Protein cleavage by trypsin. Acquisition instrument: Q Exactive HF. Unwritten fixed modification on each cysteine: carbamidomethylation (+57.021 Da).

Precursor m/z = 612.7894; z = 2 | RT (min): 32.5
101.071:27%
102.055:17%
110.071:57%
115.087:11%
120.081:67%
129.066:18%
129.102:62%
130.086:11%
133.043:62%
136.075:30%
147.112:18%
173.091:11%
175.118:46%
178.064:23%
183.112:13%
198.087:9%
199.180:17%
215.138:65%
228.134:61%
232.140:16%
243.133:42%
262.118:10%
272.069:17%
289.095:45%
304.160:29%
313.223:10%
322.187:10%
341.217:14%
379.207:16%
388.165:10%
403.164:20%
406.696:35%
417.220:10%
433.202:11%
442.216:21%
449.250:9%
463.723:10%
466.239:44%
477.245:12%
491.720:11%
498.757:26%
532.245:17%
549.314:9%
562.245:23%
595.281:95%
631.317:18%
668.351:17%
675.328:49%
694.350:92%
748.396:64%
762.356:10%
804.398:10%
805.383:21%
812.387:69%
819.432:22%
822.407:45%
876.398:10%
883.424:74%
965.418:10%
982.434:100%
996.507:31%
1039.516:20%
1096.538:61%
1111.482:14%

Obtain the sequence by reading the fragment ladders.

Precursor (2+) at m/z 612.7894: neutral mass 1223.564 Da.

Starting from water plus a proton (19.018), the y series reads from the C-terminus:
y1 175.118: +156.100 = R
y2 232.140: +57.022 = G
y3 379.207: +147.067 = F
y4 466.239: +87.032 = S
y5 595.281: +129.042 = E
y6 694.350: +99.069 = V
y7 822.407: +128.057 = Q
y8 982.434: +160.027 = C(+57.02)
y9 1111.482: +129.048 = E
Subtract the last y ion from the whole peptide (MH+): 113.09 = L/I

Start at 1.007 (a proton) and follow the b series from the N-terminus:
b2 243.133: +242.126 = possibly E + L/I, or K + N
b3 403.164: +160.031 = C(+57.02)

Peptide match LECQVESFGR; calc. mass 1223.560 Da. Caveat: nothing in these steps tells L from I.

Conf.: 99%
Peak assignments: [(982.434, "y_8"), (595.281, "y_5"), (694.350, "y_6"), (120.081, "imm. F"), (215.138, "a_2"), (133.043, "imm. C(cam)"), (175.118, "y_1"), (822.407, "y_7"), (466.239, "y_4"), (243.133, "b_2"), (101.071, "imm. Q"), (805.383, "y_7-NH3"), (403.164, "b_3"), (102.055, "imm. E"), (232.140, "y_2"), (379.207, "y_3"), (1111.482, "y_9"), (491.720, "y_8++"), (804.398, "y_7-H2O"), (965.418, "y_8-NH3"), (388.165, "CQV internal")]
Probably mixed in: EAFNMVDQNR [z=2] - y_3 417.220, y_4 532.245, y_5 631.317, y_6 762.356, y_7 876.398